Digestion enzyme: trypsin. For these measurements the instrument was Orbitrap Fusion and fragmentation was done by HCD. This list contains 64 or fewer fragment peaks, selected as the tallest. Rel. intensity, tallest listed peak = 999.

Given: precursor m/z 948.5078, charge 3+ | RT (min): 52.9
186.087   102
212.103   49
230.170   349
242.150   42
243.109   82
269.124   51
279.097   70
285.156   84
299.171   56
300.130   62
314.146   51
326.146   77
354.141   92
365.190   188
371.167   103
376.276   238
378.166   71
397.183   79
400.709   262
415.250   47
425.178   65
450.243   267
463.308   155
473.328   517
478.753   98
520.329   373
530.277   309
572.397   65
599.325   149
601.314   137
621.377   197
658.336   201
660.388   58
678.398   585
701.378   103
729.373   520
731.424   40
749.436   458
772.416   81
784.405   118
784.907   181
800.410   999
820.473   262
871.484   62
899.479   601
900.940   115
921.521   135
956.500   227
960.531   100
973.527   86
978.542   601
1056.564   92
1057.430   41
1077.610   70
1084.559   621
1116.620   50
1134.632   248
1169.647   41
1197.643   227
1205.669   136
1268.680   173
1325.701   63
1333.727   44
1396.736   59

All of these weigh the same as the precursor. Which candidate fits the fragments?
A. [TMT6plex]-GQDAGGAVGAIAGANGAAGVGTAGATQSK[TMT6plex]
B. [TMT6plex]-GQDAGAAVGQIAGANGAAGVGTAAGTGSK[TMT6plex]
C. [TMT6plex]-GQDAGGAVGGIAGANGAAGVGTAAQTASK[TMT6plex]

B fits best. Count of matched b and y ions: 10 for A, 26 for B and 6 for C.

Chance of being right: 99%
Peak identities: 376.276 -> y1 | 463.308 -> y2 | 520.329 -> y3 | 621.377 -> y4 | 678.398 -> y5 | 749.436 -> y6 | 820.473 -> y7 | 921.521 -> y8 | 978.542 -> y9 | 1077.610 -> y10 | 1134.632 -> y11 | 1205.669 -> y12 | 1333.727 -> y14 | 415.250 -> b2 | 530.277 -> b3 | 601.314 -> b4 | 658.336 -> b5 | 729.373 -> b6 | 800.410 -> b7 | 899.479 -> b8 | 956.500 -> b9 | 1084.559 -> b10 | 1197.643 -> b11 | 1268.680 -> b12 | 1325.701 -> b13 | 1396.736 -> b14 | 660.388 -> y5-H2O | 731.424 -> y6-H2O | 960.531 -> y9-H2O | 1116.620 -> y11-H2O | 701.378 -> a6 | 772.416 -> a7 | 871.484 -> a8 | 1056.564 -> a10 | 1169.647 -> a11 | 186.087 -> internal GQ | 242.150 -> internal QI | 243.109 -> internal GAN | 285.156 -> internal VGQ | 299.171 -> internal GQI | 300.130 -> internal GANG | 314.146 -> internal AGAN | 230.170 -> tag ion